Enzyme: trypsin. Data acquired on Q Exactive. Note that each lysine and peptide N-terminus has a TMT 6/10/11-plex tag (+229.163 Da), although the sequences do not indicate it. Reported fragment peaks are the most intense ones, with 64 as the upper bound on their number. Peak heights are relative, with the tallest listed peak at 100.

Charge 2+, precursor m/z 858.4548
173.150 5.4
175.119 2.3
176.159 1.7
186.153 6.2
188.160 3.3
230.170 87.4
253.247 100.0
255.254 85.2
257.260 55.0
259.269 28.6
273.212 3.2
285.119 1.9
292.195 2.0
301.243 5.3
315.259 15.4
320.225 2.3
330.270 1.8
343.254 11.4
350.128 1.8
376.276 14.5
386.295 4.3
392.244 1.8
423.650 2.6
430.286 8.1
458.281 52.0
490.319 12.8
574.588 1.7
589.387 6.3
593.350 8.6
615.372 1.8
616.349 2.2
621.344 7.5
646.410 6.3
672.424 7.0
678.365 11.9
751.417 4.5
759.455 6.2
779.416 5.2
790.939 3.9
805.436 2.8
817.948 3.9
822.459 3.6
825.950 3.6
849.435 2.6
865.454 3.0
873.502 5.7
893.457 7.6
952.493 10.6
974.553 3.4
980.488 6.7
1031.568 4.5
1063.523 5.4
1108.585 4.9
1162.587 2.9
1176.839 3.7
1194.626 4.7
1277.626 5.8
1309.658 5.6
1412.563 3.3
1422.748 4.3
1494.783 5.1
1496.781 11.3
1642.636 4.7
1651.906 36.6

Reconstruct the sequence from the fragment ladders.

For precursor m/z 858.4548 and charge 2+: neutral mass 1714.895 Da.

Start at 19.018 (water plus a proton) and follow the y series from the C-terminus:
y1 376.276: +357.258 = K(+229.16)
y2 490.319: +114.043 = N
y3 589.387: +99.068 = V
Final y -> MH+: 1126.52 = a gap, not read here

The b series is read from the N-terminus and starts from a proton (1.007):
b1 343.254: +342.247 = L/I with the terminal +229.16
b2 458.281: +115.027 = D
b3 621.344: +163.063 = Y
b4 678.365: +57.021 = G
b5 779.416: +101.051 = T
b6 893.457: +114.041 = N
b7 980.488: +87.031 = S

The complement of y 589.387 lies 147.03 from b 980.488: M(+15.99)

The sequence assigned to this spectrum is IDYGTNSM[+15.9949]VNK, and its computed mass is 1714.897 Da. The mass differences alone cannot distinguish L from I.

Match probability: 0.99
Matched peaks: tag ion 230.170; b2 458.281; a1 315.259; y1 376.276; y2 490.319; b4 678.365; b1 343.254; a7 952.493; a3 593.350; a2 430.286; b6 893.457; b3 621.344; y4-CH4SO 672.424; b7 980.488; y3 589.387; y5-CH4SO 759.455; y6-CH4SO 873.502; y10-CH4SO 1309.658; b8-CH4SO 1063.523; b5 779.416; y9-CH4SO 1194.626; a5 751.417; y8-CH4SO 1031.568; y7-CH4SO 974.553; b9-CH4SO 1162.587; y5-H2O 805.436